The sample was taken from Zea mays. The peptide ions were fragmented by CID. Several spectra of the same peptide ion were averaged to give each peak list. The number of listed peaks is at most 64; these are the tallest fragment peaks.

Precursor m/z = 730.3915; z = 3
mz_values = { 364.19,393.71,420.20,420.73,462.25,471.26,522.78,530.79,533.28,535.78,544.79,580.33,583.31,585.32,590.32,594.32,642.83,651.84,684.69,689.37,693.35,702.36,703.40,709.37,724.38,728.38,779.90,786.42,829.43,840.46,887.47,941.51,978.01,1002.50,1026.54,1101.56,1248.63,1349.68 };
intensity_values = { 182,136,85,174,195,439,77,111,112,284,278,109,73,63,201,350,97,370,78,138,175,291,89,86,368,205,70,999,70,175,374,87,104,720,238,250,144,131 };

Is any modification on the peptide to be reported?
Modifications to report: none.

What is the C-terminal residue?
K (lysine).

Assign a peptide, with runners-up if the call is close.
{"HPLLEHITFVDTPGVLSGEK": 0.99}

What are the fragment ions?
420.20 y4
533.28 y5
689.37 y7
786.42 y8
393.71 y8(2+)
887.47 y9
1002.50 y10
1101.56 y11
1248.63 y12
1349.68 y13
978.01 y18(2+)
1026.54 y19(2+)
684.69 y19(3+)
590.32 b5
364.19 b6(2+)
840.46 b7
420.73 b7(2+)
941.51 b8
471.26 b8(2+)
544.79 b9(2+)
594.32 b10(2+)
651.84 b11(2+)
702.36 b12(2+)
709.37 b6-H2O
462.25 b8-H2O(2+)
535.78 b9-H2O(2+)
585.32 b10-H2O(2+)
642.83 b11-H2O(2+)
693.35 b12-H2O(2+)
724.38 parent-H2O(3+)
703.40 PLLEHI internal